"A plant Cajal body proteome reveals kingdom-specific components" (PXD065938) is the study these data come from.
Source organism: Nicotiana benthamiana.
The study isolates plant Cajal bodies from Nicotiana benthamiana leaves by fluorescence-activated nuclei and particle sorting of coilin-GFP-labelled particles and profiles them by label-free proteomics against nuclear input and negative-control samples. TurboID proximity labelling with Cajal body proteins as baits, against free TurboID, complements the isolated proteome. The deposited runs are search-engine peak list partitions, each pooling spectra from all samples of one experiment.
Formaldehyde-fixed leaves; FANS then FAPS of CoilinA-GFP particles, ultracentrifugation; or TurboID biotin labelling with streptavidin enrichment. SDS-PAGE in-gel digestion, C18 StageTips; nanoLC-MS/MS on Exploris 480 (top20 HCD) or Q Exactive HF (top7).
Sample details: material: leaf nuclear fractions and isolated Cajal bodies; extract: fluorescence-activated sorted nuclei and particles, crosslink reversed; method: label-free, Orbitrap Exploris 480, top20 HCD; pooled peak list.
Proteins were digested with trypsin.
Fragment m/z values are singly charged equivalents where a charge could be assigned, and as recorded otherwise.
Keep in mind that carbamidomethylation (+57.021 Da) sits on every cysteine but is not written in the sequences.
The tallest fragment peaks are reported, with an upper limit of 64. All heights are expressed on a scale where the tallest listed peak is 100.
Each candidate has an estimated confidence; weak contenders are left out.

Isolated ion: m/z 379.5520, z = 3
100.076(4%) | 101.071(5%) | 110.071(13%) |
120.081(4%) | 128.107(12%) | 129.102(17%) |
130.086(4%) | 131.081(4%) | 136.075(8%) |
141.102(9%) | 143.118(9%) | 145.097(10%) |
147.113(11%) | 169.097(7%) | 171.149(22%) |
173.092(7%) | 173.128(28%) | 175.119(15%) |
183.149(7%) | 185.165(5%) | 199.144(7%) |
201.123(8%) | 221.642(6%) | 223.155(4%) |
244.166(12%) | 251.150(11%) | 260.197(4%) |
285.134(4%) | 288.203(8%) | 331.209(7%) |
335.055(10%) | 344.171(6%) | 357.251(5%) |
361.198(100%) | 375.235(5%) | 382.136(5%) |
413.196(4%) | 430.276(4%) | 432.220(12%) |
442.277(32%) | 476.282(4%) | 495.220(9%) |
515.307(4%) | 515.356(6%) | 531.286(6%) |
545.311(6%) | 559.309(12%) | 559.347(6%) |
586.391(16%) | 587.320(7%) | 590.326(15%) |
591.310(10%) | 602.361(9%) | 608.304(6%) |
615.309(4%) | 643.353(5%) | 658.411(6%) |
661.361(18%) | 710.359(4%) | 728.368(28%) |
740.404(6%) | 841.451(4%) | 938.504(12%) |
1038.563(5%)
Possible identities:
  VVPIHSESLR [99%]
PTMs: none; Molecular formula: C50H85N15O15; Calculated monoisotopic mass: 1135.6350 Da; Matched intensity: 19%; Backbone bonds with an ion: 7 of 9; Neutral mass: 1135.634 Da
Assignments: y1 (175.119) | y2 (288.203) | y3 (375.235) | y5 (591.310) | y6 (728.368) | y7 (841.451) | y8 (938.504) | b2 (199.144) | y6-18 (710.359) | a2 (171.149) | imm(H) (110.071)